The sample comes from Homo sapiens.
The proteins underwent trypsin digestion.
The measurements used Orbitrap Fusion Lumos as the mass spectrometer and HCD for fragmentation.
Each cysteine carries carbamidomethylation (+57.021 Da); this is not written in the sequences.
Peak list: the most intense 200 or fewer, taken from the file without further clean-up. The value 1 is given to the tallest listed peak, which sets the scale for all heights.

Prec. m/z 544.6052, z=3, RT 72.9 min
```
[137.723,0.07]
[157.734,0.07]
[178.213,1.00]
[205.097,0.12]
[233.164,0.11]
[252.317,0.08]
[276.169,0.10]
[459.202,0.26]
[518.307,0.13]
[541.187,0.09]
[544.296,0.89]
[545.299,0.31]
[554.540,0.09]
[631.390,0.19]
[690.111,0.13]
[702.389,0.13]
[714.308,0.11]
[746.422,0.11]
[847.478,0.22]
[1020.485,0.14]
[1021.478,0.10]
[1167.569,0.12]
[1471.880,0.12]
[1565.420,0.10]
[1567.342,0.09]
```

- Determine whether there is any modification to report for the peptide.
  Yes, record a diglycine remnant of ubiquitin on K10.

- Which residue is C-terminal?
  R, arginine.

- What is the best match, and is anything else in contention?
  FGFIFNCDIK(gg)TR
Reliability: 0.99
Runners-up: n/a

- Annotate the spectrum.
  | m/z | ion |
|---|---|
| 631.39 | y4 |
| 1020.49 | y7 |
| 518.31 | y3 |
| 205.10 | b2 |
| 1167.57 | y8 |
| 746.42 | y5 |
| 276.17 | y2 |

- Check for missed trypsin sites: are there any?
  Zero.